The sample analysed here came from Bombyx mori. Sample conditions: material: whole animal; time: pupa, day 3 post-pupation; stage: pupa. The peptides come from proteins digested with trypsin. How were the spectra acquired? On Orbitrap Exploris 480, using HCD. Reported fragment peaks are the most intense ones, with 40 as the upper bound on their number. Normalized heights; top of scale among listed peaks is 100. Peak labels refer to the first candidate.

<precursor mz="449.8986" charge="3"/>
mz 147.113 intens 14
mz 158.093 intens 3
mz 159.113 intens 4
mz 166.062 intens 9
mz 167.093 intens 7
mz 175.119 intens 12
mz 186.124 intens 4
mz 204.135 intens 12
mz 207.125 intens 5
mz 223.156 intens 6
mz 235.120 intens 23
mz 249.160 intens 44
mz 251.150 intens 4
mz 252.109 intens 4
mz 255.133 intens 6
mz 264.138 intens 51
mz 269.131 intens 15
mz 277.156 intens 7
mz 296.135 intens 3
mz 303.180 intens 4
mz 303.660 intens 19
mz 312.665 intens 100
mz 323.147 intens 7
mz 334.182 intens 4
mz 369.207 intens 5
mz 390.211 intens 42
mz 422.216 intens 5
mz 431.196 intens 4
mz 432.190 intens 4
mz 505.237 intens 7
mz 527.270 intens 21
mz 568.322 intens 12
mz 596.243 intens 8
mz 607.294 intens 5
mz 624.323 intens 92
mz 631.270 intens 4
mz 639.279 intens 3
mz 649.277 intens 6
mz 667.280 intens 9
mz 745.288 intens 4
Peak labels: y1 +K at 147.11 | y3++ +AV at 159.11 | y6 +GGH at 568.32 | b2 +H[+57.0215]T at 296.14 | b5 +QGD at 596.24 | b6 +A at 667.28 | a1 at 167.09
Proposed sequence: H[+57.0215]TQGDALGGHAVK
Reliability: 0.30
Alternatives: [+57.0215]-HTQGDALGGHAVK [0.10]; something else [0.60]
Observed mass: 1346.674 Da